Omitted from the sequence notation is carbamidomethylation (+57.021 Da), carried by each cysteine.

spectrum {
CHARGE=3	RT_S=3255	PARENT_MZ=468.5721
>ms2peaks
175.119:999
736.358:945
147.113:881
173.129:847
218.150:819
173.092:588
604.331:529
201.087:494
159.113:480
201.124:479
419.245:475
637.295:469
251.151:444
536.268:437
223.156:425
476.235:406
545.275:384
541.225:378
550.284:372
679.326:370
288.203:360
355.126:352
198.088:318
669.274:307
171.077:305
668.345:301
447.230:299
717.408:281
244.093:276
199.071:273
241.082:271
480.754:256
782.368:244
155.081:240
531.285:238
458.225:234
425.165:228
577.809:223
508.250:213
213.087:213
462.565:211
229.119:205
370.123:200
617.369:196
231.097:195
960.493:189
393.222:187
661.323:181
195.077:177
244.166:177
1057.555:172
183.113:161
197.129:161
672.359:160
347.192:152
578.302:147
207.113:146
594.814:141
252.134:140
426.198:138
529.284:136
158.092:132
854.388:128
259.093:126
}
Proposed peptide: QSVEDQIKEEAK, probability 0.99
Calculated monoisotopic mass: 1402.6940 Da
Intensity explained: 33%
Bonds covered: 9 of 11
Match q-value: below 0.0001
Protein: Cytochrome P450 2B3 (Cyp2b3, P13107)
Protein positions: 140-151
Taxon: Rattus norvegicus
Precursor neutral mass: 1402.694 Da
Order not fixed by the main ion series: Q1-S2, D5-Q6
Ion assignments:
y1	147.113
b2-H2O	198.088
b2-NH3	199.071
y2-NH3	201.124
y2	218.150
y3	347.192
b4-H2O	426.198
y4-H2O	458.225
prec-H2O+++	462.565
y4	476.235
y8++	480.754
y9-H2O++	536.268
b5-H2O	541.225
y9++	545.275
y10++	594.814
y5	604.331
y6	717.408
b7-H2O	782.368
y8	960.493

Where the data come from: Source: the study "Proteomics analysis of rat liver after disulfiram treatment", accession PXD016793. Sample: Rattus norvegicus. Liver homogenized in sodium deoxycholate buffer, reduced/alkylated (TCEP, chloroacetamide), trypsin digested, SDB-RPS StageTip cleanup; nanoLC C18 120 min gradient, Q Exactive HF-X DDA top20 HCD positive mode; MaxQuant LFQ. Sample details: strain: Sprague-Dawley; material: liver; treatment: none (standard diet alone); dose: 0 mg/kg body weight; medium: standard diet; time: 12 weeks. Protein cleavage by trypsin. The fragments were produced by HCD.